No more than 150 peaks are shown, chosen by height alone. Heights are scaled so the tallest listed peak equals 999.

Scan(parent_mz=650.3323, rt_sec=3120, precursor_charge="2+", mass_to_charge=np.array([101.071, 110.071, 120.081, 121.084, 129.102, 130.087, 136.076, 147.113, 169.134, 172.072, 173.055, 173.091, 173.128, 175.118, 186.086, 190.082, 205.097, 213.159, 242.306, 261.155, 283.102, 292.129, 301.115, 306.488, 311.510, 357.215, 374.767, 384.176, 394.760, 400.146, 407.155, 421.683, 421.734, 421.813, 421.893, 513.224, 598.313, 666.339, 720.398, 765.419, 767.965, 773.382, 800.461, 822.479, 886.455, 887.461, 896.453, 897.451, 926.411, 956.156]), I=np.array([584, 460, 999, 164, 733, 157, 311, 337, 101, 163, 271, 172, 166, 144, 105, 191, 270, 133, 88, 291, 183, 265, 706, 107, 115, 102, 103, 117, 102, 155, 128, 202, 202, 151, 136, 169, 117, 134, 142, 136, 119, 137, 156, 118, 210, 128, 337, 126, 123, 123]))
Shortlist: {"DGQILC[Methylthio]HLINK": 0.99}
Mods: methylthio (MMTS) blocking on C6
Elemental formula: C55H94N16O16S2
Error: +1.9 ppm
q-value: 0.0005
Organism: Diaphorina citri
Measured neutral mass: 1298.650 Da
Labelled peaks: 101.07 [Imm-Q] | 110.07 [Imm-H] | 129.10 [y1-H2O] | 130.09 [y1-NH3] | 147.11 [y1] | 173.06 [b2] | 261.16 [y2] | 283.10 [b3-H2O] | 301.12 [b3] | 357.22 [y3-NH3] | 400.15 [int(LC[Methylthio]H)] | 773.38 [y6] | 886.46 [y7] | 887.46 [y7 isotope] | 926.41 [b8]

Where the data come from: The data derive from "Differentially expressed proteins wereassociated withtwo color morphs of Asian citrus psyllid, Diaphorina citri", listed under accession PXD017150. Taxonomy: Diaphorina citri. Digestion enzyme: trypsin. Note that the instrument was Q Exactive.